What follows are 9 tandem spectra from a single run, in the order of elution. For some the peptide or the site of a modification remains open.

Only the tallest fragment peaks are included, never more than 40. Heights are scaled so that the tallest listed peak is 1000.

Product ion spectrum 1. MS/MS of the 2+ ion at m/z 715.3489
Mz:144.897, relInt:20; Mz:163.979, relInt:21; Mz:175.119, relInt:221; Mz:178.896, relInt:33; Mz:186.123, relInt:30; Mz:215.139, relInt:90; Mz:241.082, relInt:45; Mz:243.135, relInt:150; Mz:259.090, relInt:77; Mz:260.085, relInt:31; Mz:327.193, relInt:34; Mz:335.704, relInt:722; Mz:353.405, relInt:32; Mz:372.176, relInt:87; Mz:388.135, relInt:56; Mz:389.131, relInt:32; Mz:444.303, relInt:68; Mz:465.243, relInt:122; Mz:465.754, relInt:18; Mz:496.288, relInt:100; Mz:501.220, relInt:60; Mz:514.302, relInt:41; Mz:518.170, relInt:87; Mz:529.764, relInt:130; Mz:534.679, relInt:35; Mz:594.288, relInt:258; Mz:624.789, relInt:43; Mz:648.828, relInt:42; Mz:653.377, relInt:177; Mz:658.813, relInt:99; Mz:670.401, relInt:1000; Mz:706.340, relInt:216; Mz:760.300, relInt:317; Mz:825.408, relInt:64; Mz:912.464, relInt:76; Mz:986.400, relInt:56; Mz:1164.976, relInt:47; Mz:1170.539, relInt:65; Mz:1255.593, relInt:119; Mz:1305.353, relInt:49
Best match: LEEESGDPELRR
Probability correct: 99%
Mods: none; Elemental formula: C58H96N18O24; Calculated mass: 1428.6845 Da; Explained intensity: 70%; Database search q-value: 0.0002; Neutral mass: 1428.683 Da
Peak labels:
Mz:144.897, relInt:20, id:?; Mz:163.979, relInt:21, id:?; Mz:175.119, relInt:221, id:y1; Mz:178.896, relInt:33, id:?; Mz:186.123, relInt:30, id:?; Mz:215.139, relInt:90, id:a2; Mz:241.082, relInt:45, id:?; Mz:243.135, relInt:150, id:b2; Mz:259.090, relInt:77, id:?; Mz:260.085, relInt:31, id:?; Mz:327.193, relInt:34, id:?; Mz:335.704, relInt:722, id:?; Mz:353.405, relInt:32, id:?; Mz:372.176, relInt:87, id:b3; Mz:388.135, relInt:56, id:int(EEE); Mz:389.131, relInt:32, id:int(ESGD); Mz:444.303, relInt:68, id:y3; Mz:465.243, relInt:122, id:y8^2; Mz:465.754, relInt:18, id:?; Mz:496.288, relInt:100, id:int(PELR); Mz:501.220, relInt:60, id:b4; Mz:514.302, relInt:41, id:?; Mz:518.170, relInt:87, id:?; Mz:529.764, relInt:130, id:y9^2; Mz:534.679, relInt:35, id:?; Mz:594.288, relInt:258, id:y10^2; Mz:624.789, relInt:43, id:?; Mz:648.828, relInt:42, id:?; Mz:653.377, relInt:177, id:y5-17; Mz:658.813, relInt:99, id:y11^2; Mz:670.401, relInt:1000, id:y5; Mz:706.340, relInt:216, id:precursor-18^2; Mz:760.300, relInt:317, id:b7; Mz:825.408, relInt:64, id:?; Mz:912.464, relInt:76, id:y8-17; Mz:986.400, relInt:56, id:b9; Mz:1164.976, relInt:47, id:?; Mz:1170.539, relInt:65, id:y10-17; Mz:1255.593, relInt:119, id:b11; Mz:1305.353, relInt:49, id:?

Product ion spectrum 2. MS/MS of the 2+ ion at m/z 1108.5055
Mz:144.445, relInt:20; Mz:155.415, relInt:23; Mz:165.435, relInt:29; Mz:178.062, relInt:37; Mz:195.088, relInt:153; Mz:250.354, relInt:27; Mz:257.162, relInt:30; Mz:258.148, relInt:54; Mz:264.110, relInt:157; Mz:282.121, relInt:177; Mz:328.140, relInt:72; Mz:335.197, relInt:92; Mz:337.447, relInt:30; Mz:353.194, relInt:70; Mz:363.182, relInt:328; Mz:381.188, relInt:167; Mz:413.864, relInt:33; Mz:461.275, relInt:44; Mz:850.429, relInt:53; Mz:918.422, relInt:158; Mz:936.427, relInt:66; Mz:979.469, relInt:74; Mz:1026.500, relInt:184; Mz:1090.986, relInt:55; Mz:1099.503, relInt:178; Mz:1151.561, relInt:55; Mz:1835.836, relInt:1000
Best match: GHSVPDASNAETAESSNTSVQK
Probability correct: 90%
Mods: none; Elemental formula: C88H142N28O39; Calculated mass: 2214.9989 Da; Explained intensity: 82%; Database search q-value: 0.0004; Neutral mass: 2214.996 Da
Peak labels:
Mz:144.445, relInt:20, id:?; Mz:155.415, relInt:23, id:?; Mz:165.435, relInt:29, id:?; Mz:178.062, relInt:37, id:?; Mz:195.088, relInt:153, id:b2; Mz:250.354, relInt:27, id:?; Mz:257.162, relInt:30, id:y2-18; Mz:258.148, relInt:54, id:y2-17; Mz:264.110, relInt:157, id:b3-18; Mz:282.121, relInt:177, id:b3; Mz:328.140, relInt:72, id:?; Mz:335.197, relInt:92, id:?; Mz:337.447, relInt:30, id:?; Mz:353.194, relInt:70, id:a4; Mz:363.182, relInt:328, id:b4-18; Mz:381.188, relInt:167, id:b4; Mz:413.864, relInt:33, id:?; Mz:461.275, relInt:44, id:y4; Mz:850.429, relInt:53, id:y8; Mz:918.422, relInt:158, id:y18^2; Mz:936.427, relInt:66, id:b10; Mz:979.469, relInt:74, id:y9; Mz:1026.500, relInt:184, id:?; Mz:1090.986, relInt:55, id:?; Mz:1099.503, relInt:178, id:precursor-18^2; Mz:1151.561, relInt:55, id:y11; Mz:1835.836, relInt:1000, id:y18

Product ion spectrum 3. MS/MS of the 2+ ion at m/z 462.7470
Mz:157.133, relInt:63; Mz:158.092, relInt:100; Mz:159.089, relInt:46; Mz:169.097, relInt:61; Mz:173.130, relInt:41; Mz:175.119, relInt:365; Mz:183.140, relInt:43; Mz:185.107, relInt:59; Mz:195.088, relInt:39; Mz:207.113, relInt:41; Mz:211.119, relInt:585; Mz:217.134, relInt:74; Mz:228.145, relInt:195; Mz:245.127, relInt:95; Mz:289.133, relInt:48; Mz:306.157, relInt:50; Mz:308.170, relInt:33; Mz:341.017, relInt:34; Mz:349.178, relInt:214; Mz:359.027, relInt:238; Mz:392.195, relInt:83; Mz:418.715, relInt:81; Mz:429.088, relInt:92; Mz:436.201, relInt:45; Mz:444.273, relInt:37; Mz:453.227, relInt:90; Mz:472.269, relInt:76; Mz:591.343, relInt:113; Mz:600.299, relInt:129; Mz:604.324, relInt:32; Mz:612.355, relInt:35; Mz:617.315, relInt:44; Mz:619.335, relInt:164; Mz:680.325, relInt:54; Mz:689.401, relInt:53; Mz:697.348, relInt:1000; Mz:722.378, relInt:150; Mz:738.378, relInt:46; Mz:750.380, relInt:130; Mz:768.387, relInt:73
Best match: ARPFFMR
Probability correct: 99%
Mods: none; Elemental formula: C43H65N13O8S; Calculated mass: 923.4800 Da; Explained intensity: 79%; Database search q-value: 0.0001; Neutral mass: 923.479 Da
Peak labels:
Mz:157.133, relInt:63, id:?; Mz:158.092, relInt:100, id:y1-17; Mz:159.089, relInt:46, id:?; Mz:169.097, relInt:61, id:?; Mz:173.130, relInt:41, id:?; Mz:175.119, relInt:365, id:y1; Mz:183.140, relInt:43, id:?; Mz:185.107, relInt:59, id:?; Mz:195.088, relInt:39, id:?; Mz:207.113, relInt:41, id:?; Mz:211.119, relInt:585, id:b2-17; Mz:217.134, relInt:74, id:int(PF-28); Mz:228.145, relInt:195, id:b2; Mz:245.127, relInt:95, id:int(PF); Mz:289.133, relInt:48, id:y2-17; Mz:306.157, relInt:50, id:y2; Mz:308.170, relInt:33, id:b3-17; Mz:341.017, relInt:34, id:?; Mz:349.178, relInt:214, id:y5^2; Mz:359.027, relInt:238, id:?; Mz:392.195, relInt:83, id:int(PFF); Mz:418.715, relInt:81, id:y6-17^2; Mz:429.088, relInt:92, id:?; Mz:436.201, relInt:45, id:y3-17; Mz:444.273, relInt:37, id:a4; Mz:453.227, relInt:90, id:y3; Mz:472.269, relInt:76, id:b4; Mz:591.343, relInt:113, id:a5; Mz:600.299, relInt:129, id:y4; Mz:604.324, relInt:32, id:?; Mz:612.355, relInt:35, id:?; Mz:617.315, relInt:44, id:?; Mz:619.335, relInt:164, id:b5; Mz:680.325, relInt:54, id:y5-17; Mz:689.401, relInt:53, id:?; Mz:697.348, relInt:1000, id:y5; Mz:722.378, relInt:150, id:a6; Mz:738.378, relInt:46, id:?; Mz:750.380, relInt:130, id:b6; Mz:768.387, relInt:73, id:?

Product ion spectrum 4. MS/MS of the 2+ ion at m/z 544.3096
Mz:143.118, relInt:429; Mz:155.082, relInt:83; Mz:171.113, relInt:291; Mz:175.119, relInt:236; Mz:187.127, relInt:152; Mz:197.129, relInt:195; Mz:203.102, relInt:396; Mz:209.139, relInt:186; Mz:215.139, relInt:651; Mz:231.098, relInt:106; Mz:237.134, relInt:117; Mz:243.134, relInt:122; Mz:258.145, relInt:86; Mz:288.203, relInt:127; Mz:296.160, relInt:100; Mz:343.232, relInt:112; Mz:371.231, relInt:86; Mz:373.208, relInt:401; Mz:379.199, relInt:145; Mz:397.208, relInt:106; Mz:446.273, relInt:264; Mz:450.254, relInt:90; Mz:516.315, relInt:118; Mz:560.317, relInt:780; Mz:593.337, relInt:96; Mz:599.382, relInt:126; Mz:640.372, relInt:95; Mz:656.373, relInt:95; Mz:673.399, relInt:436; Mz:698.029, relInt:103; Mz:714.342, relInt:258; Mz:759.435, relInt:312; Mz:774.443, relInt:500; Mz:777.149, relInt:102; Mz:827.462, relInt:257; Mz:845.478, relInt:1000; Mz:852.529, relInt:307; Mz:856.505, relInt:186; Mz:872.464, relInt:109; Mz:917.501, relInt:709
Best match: ELATLNGTIR
Probability correct: 99%
Mods: none; Elemental formula: C46H82N14O16; Calculated mass: 1086.6033 Da; Explained intensity: 44%; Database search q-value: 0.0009; Neutral mass: 1086.605 Da
Peak labels:
Mz:143.118, relInt:429, id:?; Mz:155.082, relInt:83, id:?; Mz:171.113, relInt:291, id:?; Mz:175.119, relInt:236, id:y1; Mz:187.127, relInt:152, id:?; Mz:197.129, relInt:195, id:?; Mz:203.102, relInt:396, id:?; Mz:209.139, relInt:186, id:?; Mz:215.139, relInt:651, id:a2; Mz:231.098, relInt:106, id:?; Mz:237.134, relInt:117, id:?; Mz:243.134, relInt:122, id:b2; Mz:258.145, relInt:86, id:?; Mz:288.203, relInt:127, id:y2; Mz:296.160, relInt:100, id:b3-18; Mz:343.232, relInt:112, id:?; Mz:371.231, relInt:86, id:?; Mz:373.208, relInt:401, id:?; Mz:379.199, relInt:145, id:?; Mz:397.208, relInt:106, id:b4-18; Mz:446.273, relInt:264, id:y4; Mz:450.254, relInt:90, id:?; Mz:516.315, relInt:118, id:?; Mz:560.317, relInt:780, id:y5; Mz:593.337, relInt:96, id:?; Mz:599.382, relInt:126, id:?; Mz:640.372, relInt:95, id:?; Mz:656.373, relInt:95, id:y6-17; Mz:673.399, relInt:436, id:y6; Mz:698.029, relInt:103, id:?; Mz:714.342, relInt:258, id:?; Mz:759.435, relInt:312, id:?; Mz:774.443, relInt:500, id:y7; Mz:777.149, relInt:102, id:?; Mz:827.462, relInt:257, id:?; Mz:845.478, relInt:1000, id:y8; Mz:852.529, relInt:307, id:?; Mz:856.505, relInt:186, id:?; Mz:872.464, relInt:109, id:?; Mz:917.501, relInt:709, id:?

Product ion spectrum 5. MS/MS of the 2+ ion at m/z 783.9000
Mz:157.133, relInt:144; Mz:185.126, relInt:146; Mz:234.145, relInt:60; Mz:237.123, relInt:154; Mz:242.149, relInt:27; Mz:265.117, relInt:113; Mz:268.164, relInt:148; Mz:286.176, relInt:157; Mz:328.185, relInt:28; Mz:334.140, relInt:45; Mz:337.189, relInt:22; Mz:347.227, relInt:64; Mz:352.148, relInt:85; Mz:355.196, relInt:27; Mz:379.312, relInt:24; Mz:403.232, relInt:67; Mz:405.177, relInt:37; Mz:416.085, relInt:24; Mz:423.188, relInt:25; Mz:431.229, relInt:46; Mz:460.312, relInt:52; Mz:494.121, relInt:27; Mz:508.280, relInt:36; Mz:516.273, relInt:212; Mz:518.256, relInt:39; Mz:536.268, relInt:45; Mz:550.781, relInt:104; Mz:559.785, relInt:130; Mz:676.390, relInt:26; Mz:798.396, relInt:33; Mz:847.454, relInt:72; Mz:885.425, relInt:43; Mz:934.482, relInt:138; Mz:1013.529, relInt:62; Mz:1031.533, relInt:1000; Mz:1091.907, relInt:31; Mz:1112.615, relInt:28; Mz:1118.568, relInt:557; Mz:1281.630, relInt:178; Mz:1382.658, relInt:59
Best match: ALTYSPSGNSELLSK
Probability correct: 99%
Mods: none; Elemental formula: C68H111N17O25; Calculated mass: 1565.7937 Da; Explained intensity: 89%; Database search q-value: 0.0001; Neutral mass: 1565.785 Da
Peak labels:
Mz:157.133, relInt:144, id:a2; Mz:185.126, relInt:146, id:b2; Mz:234.145, relInt:60, id:y2; Mz:237.123, relInt:154, id:int(TY-28); Mz:242.149, relInt:27, id:?; Mz:265.117, relInt:113, id:int(TY); Mz:268.164, relInt:148, id:b3-18; Mz:286.176, relInt:157, id:b3; Mz:328.185, relInt:28, id:?; Mz:334.140, relInt:45, id:int(TYS-18); Mz:337.189, relInt:22, id:?; Mz:347.227, relInt:64, id:y3; Mz:352.148, relInt:85, id:int(TYS); Mz:355.196, relInt:27, id:?; Mz:379.312, relInt:24, id:?; Mz:403.232, relInt:67, id:?; Mz:405.177, relInt:37, id:?; Mz:416.085, relInt:24, id:?; Mz:423.188, relInt:25, id:?; Mz:431.229, relInt:46, id:b4-18; Mz:460.312, relInt:52, id:y4; Mz:494.121, relInt:27, id:?; Mz:508.280, relInt:36, id:?; Mz:516.273, relInt:212, id:y10^2; Mz:518.256, relInt:39, id:b5-18; Mz:536.268, relInt:45, id:b5; Mz:550.781, relInt:104, id:y11-18^2; Mz:559.785, relInt:130, id:y11^2; Mz:676.390, relInt:26, id:y6; Mz:798.396, relInt:33, id:?; Mz:847.454, relInt:72, id:y8; Mz:885.425, relInt:43, id:?; Mz:934.482, relInt:138, id:y9; Mz:1013.529, relInt:62, id:y10-18; Mz:1031.533, relInt:1000, id:y10; Mz:1091.907, relInt:31, id:?; Mz:1112.615, relInt:28, id:?; Mz:1118.568, relInt:557, id:y11; Mz:1281.630, relInt:178, id:y12; Mz:1382.658, relInt:59, id:y13

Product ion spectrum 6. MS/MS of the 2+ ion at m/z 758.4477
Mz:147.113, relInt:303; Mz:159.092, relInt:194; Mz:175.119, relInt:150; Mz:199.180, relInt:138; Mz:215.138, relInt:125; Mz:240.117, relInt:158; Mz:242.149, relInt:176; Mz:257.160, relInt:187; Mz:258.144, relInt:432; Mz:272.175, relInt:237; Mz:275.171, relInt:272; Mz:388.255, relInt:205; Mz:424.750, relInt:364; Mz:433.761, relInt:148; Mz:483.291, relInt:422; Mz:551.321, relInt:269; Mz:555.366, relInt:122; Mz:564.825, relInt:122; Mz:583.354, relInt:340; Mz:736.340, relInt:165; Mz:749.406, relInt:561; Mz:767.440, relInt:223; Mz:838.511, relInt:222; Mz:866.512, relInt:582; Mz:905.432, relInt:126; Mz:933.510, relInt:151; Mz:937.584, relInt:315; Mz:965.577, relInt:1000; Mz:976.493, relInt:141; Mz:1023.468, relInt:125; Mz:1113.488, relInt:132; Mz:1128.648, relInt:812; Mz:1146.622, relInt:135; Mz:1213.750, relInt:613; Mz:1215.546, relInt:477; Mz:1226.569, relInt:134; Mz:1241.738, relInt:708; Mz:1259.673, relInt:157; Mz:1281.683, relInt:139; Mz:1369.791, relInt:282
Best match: REAILPSVVYIQK
Probability correct: 99%
Mods: none; Elemental formula: C70H118N18O19; Calculated mass: 1514.8821 Da; Explained intensity: 64%; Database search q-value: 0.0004; Neutral mass: 1514.881 Da
Peak labels:
Mz:147.113, relInt:303, id:y1; Mz:159.092, relInt:194, id:?; Mz:175.119, relInt:150, id:?; Mz:199.180, relInt:138, id:?; Mz:215.138, relInt:125, id:?; Mz:240.117, relInt:158, id:?; Mz:242.149, relInt:176, id:int(IQ); Mz:257.160, relInt:187, id:y2-18; Mz:258.144, relInt:432, id:y2-17; Mz:272.175, relInt:237, id:?; Mz:275.171, relInt:272, id:y2; Mz:388.255, relInt:205, id:y3; Mz:424.750, relInt:364, id:b8-18^2; Mz:433.761, relInt:148, id:b8^2; Mz:483.291, relInt:422, id:b9^2; Mz:551.321, relInt:269, id:y4; Mz:555.366, relInt:122, id:?; Mz:564.825, relInt:122, id:b10^2; Mz:583.354, relInt:340, id:b5; Mz:736.340, relInt:165, id:?; Mz:749.406, relInt:561, id:?; Mz:767.440, relInt:223, id:b7; Mz:838.511, relInt:222, id:a8; Mz:866.512, relInt:582, id:b8; Mz:905.432, relInt:126, id:?; Mz:933.510, relInt:151, id:?; Mz:937.584, relInt:315, id:a9; Mz:965.577, relInt:1000, id:b9; Mz:976.493, relInt:141, id:?; Mz:1023.468, relInt:125, id:?; Mz:1113.488, relInt:132, id:?; Mz:1128.648, relInt:812, id:b10; Mz:1146.622, relInt:135, id:?; Mz:1213.750, relInt:613, id:?; Mz:1215.546, relInt:477, id:?; Mz:1226.569, relInt:134, id:?; Mz:1241.738, relInt:708, id:b11; Mz:1259.673, relInt:157, id:?; Mz:1281.683, relInt:139, id:?; Mz:1369.791, relInt:282, id:b12

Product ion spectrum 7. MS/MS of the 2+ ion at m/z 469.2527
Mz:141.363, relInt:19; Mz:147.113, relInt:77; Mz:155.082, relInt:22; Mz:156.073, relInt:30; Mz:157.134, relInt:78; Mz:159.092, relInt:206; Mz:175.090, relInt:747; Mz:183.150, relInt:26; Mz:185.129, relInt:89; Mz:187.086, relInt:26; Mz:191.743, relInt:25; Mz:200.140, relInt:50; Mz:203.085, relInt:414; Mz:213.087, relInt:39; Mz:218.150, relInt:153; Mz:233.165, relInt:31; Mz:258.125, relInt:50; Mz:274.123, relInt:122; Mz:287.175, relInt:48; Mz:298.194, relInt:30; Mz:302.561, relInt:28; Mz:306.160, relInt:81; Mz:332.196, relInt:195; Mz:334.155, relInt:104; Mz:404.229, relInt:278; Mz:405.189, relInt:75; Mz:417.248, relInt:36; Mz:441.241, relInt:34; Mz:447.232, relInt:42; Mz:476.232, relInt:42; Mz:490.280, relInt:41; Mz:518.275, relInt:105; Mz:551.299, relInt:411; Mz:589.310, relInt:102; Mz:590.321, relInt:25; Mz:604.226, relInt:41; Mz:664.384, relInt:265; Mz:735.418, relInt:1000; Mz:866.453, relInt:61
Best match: AMALFWAK
Probability correct: 99%
Mods: none; Elemental formula: C46H68N10O9S; Calculated mass: 936.4891 Da; Explained intensity: 87%; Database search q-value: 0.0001; Neutral mass: 936.491 Da
Peak labels:
Mz:141.363, relInt:19, id:?; Mz:147.113, relInt:77, id:y1; Mz:155.082, relInt:22, id:?; Mz:156.073, relInt:30, id:?; Mz:157.134, relInt:78, id:int(AL-28); Mz:159.092, relInt:206, id:immonium W; Mz:175.090, relInt:747, id:a2; Mz:183.150, relInt:26, id:?; Mz:185.129, relInt:89, id:int(AL); Mz:187.086, relInt:26, id:?; Mz:191.743, relInt:25, id:?; Mz:200.140, relInt:50, id:y2-18; Mz:203.085, relInt:414, id:b2; Mz:213.087, relInt:39, id:?; Mz:218.150, relInt:153, id:y2; Mz:233.165, relInt:31, id:?; Mz:258.125, relInt:50, id:int(WA); Mz:274.123, relInt:122, id:b3; Mz:287.175, relInt:48, id:?; Mz:298.194, relInt:30, id:?; Mz:302.561, relInt:28, id:?; Mz:306.160, relInt:81, id:int(FW-28); Mz:332.196, relInt:195, id:int(ALF); Mz:334.155, relInt:104, id:int(FW); Mz:404.229, relInt:278, id:y3; Mz:405.189, relInt:75, id:int(FWA); Mz:417.248, relInt:36, id:?; Mz:441.241, relInt:34, id:?; Mz:447.232, relInt:42, id:?; Mz:476.232, relInt:42, id:?; Mz:490.280, relInt:41, id:?; Mz:518.275, relInt:105, id:int(ALFW); Mz:551.299, relInt:411, id:y4; Mz:589.310, relInt:102, id:?; Mz:590.321, relInt:25, id:?; Mz:604.226, relInt:41, id:?; Mz:664.384, relInt:265, id:y5; Mz:735.418, relInt:1000, id:y6; Mz:866.453, relInt:61, id:y7

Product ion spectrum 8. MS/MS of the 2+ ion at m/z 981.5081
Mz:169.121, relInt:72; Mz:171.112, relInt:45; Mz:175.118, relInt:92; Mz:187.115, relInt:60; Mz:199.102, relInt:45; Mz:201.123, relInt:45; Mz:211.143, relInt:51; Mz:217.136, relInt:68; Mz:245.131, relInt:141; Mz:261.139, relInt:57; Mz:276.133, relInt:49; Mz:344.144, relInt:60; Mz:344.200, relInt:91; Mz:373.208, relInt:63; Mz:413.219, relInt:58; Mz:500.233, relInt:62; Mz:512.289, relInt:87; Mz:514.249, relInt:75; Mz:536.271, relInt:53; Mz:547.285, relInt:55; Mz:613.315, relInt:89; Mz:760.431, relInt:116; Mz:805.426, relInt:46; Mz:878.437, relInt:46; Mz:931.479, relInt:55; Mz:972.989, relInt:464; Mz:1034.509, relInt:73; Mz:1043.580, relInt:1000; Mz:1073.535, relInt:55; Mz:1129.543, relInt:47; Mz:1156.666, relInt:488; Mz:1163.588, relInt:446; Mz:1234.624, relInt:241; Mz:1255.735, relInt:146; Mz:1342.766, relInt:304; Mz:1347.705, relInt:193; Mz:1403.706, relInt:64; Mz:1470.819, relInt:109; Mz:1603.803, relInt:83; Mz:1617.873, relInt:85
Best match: NREQMEEILFLLSPSR
Probability correct: 60%
Neutral mass: 1961.002 Da
Peak labels:
Mz:169.121, relInt:72, id:?; Mz:171.112, relInt:45, id:?; Mz:175.118, relInt:92, id:y1; Mz:187.115, relInt:60, id:?; Mz:199.102, relInt:45, id:?; Mz:201.123, relInt:45, id:?; Mz:211.143, relInt:51, id:?; Mz:217.136, relInt:68, id:?; Mz:245.131, relInt:141, id:?; Mz:261.139, relInt:57, id:?; Mz:276.133, relInt:49, id:?; Mz:344.144, relInt:60, id:?; Mz:344.200, relInt:91, id:?; Mz:373.208, relInt:63, id:?; Mz:413.219, relInt:58, id:?; Mz:500.233, relInt:62, id:?; Mz:512.289, relInt:87, id:?; Mz:514.249, relInt:75, id:?; Mz:536.271, relInt:53, id:?; Mz:547.285, relInt:55, id:?; Mz:613.315, relInt:89, id:?; Mz:760.431, relInt:116, id:?; Mz:805.426, relInt:46, id:?; Mz:878.437, relInt:46, id:?; Mz:931.479, relInt:55, id:?; Mz:972.989, relInt:464, id:precursor-17^2; Mz:1034.509, relInt:73, id:?; Mz:1043.580, relInt:1000, id:?; Mz:1073.535, relInt:55, id:?; Mz:1129.543, relInt:47, id:?; Mz:1156.666, relInt:488, id:y10-18; Mz:1163.588, relInt:446, id:?; Mz:1234.624, relInt:241, id:?; Mz:1255.735, relInt:146, id:?; Mz:1342.766, relInt:304, id:?; Mz:1347.705, relInt:193, id:?; Mz:1403.706, relInt:64, id:b11; Mz:1470.819, relInt:109, id:?; Mz:1603.803, relInt:83, id:b13; Mz:1617.873, relInt:85, id:?
Probable second peptide in the scan: AVIDDVLAPFNLEEISSK, 2+, precursor 980.52. Ions: 171.112 -> b2 | 514.249 -> b5 | 613.315 -> b6 | 805.426 -> y7 | 1163.588 -> y10 | 1234.624 -> y11

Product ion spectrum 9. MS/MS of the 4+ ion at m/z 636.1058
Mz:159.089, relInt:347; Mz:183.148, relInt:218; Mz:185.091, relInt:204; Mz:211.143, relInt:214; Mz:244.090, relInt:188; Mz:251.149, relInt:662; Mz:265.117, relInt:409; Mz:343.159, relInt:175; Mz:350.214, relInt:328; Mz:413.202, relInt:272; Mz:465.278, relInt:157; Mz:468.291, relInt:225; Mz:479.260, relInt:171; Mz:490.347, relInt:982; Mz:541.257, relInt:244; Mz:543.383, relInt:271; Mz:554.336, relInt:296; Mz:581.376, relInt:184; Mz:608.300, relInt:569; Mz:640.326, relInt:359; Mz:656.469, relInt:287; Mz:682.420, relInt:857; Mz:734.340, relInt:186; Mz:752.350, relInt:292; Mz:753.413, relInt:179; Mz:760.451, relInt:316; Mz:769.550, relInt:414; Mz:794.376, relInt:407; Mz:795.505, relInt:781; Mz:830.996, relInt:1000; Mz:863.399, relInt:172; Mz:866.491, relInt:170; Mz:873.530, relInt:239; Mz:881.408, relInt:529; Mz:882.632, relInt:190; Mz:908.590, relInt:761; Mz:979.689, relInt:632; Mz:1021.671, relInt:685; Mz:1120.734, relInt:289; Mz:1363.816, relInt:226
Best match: LHVEEWSPSIDQVLLITLHLAK
Probability correct: 99%
Mods: none; Elemental formula: C118H189N29O33; Calculated mass: 2540.4003 Da; Explained intensity: 69%; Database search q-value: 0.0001; Neutral mass: 2540.394 Da
Peak labels:
Mz:159.089, relInt:347, id:immonium W; Mz:183.148, relInt:218, id:?; Mz:185.091, relInt:204, id:int(SP); Mz:211.143, relInt:214, id:?; Mz:244.090, relInt:188, id:int(DQ); Mz:251.149, relInt:662, id:b2; Mz:265.117, relInt:409, id:?; Mz:343.159, relInt:175, id:int(DQV); Mz:350.214, relInt:328, id:b3; Mz:413.202, relInt:272, id:int(PSID); Mz:465.278, relInt:157, id:int(ITLH); Mz:468.291, relInt:225, id:y4; Mz:479.260, relInt:171, id:b4; Mz:490.347, relInt:982, id:?; Mz:541.257, relInt:244, id:int(PSIDQ); Mz:543.383, relInt:271, id:?; Mz:554.336, relInt:296, id:y15^3; Mz:581.376, relInt:184, id:y5; Mz:608.300, relInt:569, id:b5; Mz:640.326, relInt:359, id:int(PSIDQV); Mz:656.469, relInt:287, id:?; Mz:682.420, relInt:857, id:y6; Mz:734.340, relInt:186, id:?; Mz:752.350, relInt:292, id:b13-17^2; Mz:753.413, relInt:179, id:?; Mz:760.451, relInt:316, id:?; Mz:769.550, relInt:414, id:?; Mz:794.376, relInt:407, id:b6; Mz:795.505, relInt:781, id:y7; Mz:830.996, relInt:1000, id:y15^2; Mz:863.399, relInt:172, id:b7-18; Mz:866.491, relInt:170, id:?; Mz:873.530, relInt:239, id:?; Mz:881.408, relInt:529, id:b7; Mz:882.632, relInt:190, id:?; Mz:908.590, relInt:761, id:y8; Mz:979.689, relInt:632, id:?; Mz:1021.671, relInt:685, id:y9; Mz:1120.734, relInt:289, id:y10; Mz:1363.816, relInt:226, id:y12

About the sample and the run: Source organism: Arabidopsis thaliana. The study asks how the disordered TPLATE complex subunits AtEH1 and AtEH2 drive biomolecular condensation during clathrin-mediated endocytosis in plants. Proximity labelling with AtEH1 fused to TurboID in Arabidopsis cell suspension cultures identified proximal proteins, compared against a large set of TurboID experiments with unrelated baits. The proteins underwent trypsin digestion. Instrument of acquisition: Q Exactive.